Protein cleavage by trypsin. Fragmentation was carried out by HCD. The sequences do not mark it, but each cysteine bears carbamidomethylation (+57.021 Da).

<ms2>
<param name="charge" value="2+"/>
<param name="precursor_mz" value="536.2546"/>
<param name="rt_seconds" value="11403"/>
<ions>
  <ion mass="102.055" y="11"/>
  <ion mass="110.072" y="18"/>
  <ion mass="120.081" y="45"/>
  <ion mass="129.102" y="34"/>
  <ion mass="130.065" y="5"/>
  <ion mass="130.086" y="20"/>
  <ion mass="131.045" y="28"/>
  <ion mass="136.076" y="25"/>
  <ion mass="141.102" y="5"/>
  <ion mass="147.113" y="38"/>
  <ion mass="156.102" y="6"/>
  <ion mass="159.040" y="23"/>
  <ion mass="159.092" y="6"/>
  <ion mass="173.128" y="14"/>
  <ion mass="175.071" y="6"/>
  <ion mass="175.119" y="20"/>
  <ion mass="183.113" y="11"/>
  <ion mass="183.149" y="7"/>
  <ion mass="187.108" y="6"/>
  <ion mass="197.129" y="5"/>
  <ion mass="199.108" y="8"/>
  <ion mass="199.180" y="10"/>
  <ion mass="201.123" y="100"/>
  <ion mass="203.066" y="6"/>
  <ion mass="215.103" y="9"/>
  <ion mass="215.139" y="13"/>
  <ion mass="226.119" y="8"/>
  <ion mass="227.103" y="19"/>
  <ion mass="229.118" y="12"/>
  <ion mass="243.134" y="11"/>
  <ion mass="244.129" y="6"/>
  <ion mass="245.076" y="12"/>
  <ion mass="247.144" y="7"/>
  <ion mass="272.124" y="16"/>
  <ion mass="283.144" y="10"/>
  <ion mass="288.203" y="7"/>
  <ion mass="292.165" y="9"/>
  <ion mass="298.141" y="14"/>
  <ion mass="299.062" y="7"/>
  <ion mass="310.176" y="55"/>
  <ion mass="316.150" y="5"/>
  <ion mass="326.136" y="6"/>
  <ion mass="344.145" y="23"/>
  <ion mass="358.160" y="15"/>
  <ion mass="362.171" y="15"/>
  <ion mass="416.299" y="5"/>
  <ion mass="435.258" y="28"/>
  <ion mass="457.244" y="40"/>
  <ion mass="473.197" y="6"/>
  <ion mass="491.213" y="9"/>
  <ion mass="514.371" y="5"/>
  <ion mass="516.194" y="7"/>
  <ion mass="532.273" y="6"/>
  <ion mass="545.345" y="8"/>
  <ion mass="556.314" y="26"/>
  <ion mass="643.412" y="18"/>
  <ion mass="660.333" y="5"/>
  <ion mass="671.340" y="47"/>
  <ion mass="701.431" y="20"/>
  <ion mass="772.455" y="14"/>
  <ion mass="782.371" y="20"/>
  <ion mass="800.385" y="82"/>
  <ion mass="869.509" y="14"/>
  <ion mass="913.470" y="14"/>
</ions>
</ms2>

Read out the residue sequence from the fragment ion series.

Since the precursor at m/z 536.2546 has charge 2+, its neutral mass is 1070.495 Da.

Reading from the C-terminal end, the y series starts at water plus a proton (19.018):
y1 147.113: +128.095 = K
y2 310.176: +163.063 = Y
y3 457.244: +147.068 = F
y4 556.314: +99.070 = V
y5 671.340: +115.026 = D
y6 800.385: +129.045 = E
y7 913.470: +113.085 = L/I
From the last y ion to the intact peptide (MH+): 158.03 = D with the terminal +43.01

Take a proton (1.007) as the start and read the b series from the N-terminus:
b1 159.040: +158.033 = D with the terminal +43.01
b2 272.124: +113.084 = L/I
b4 516.194: +244.070 = a gap that could be D + E, or M(+15.99) + P

This spectrum was matched to [Carbamyl]-DIEDVFYK, which has a computed mass of 1070.492 Da. Note that the steps do not separate L from I.

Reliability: 99%
Peak assignments: y1 (147.113) | y2 (310.176) | y3 (457.244) | y4 (556.314) | y5 (671.340) | y6 (800.385) | y7 (913.470) | b1 (159.040) | b2 (272.124) | b4 (516.194) | y1-18 (129.102) | y1-17 (130.086) | y2-18 (292.165) | y6-18 (782.371) | a1 (131.045) | a2 (244.129) | int DV-28 (187.108) | int DV (215.103) | int IE-28 (215.139) | int IE (243.134) | int ED (245.076) | int VF (247.144) | int EDV-18 (326.136) | int EDV (344.145) | int IED (358.160) | int DVF (362.171) | int EDVF (491.213) | E immonium (102.055) | F immonium (120.081) | Y immonium (136.076)